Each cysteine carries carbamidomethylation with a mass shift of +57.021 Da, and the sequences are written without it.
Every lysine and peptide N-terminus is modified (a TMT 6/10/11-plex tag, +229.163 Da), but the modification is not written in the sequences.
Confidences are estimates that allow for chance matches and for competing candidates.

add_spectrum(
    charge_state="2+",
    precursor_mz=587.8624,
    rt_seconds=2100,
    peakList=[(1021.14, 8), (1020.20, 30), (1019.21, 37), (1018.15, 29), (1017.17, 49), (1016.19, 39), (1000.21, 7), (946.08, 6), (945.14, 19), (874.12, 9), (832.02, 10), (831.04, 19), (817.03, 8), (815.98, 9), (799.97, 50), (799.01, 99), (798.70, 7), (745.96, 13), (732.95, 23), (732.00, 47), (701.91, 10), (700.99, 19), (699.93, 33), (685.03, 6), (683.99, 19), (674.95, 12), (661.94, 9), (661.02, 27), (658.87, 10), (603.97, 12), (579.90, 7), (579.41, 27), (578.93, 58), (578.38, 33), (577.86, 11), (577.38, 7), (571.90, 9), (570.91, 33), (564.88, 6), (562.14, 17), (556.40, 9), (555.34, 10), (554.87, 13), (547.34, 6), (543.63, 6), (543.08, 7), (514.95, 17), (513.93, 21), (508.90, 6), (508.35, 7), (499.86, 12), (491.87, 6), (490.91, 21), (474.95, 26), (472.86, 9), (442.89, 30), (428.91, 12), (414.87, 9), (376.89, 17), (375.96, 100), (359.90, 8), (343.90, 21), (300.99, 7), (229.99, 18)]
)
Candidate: NVAGEVK
Posterior probability: 80%
Competing matches: AQAALDK (5%)
Measured neutral mass: 1173.710 Da
Fragment assignments (best match):
| m/z | ion |
|---|---|
| 343.90 | b1 |
| 375.96 | y1 |
| 376.89 | y1 13C |
| 414.87 | a2 |
| 442.89 | b2 |
| 474.95 | y2 |
| 513.93 | b3 |
| 543.08 | a4 |
| 570.91 | b4 |
| 571.90 | b4 13C |
| 578.93 | precursor-H2O++ |
| 603.97 | y3 |
| 661.02 | y4 |
| 661.94 | y4 13C |
| 699.93 | b5 |
| 700.99 | b5 13C |
| 732.00 | y5 |
| 732.95 | y5 13C |
| 799.01 | b6 |
| 799.97 | b6 13C |
| 831.04 | y6 |
| 832.02 | y6 13C |

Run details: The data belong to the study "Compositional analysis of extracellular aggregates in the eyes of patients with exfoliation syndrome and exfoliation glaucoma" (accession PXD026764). Species sampled: Homo sapiens. Lens capsule and aqueous humor from cataract surgery patients with exfoliation syndrome or exfoliation glaucoma were compared with cataract controls using TMT proteomics. The aim was to define the composition of exfoliation material and find biomarkers. Proteolytic enzyme: trypsin. Instrument: Orbitrap Fusion; fragmentation: CID. Fragment tolerance: 0.5 m/z.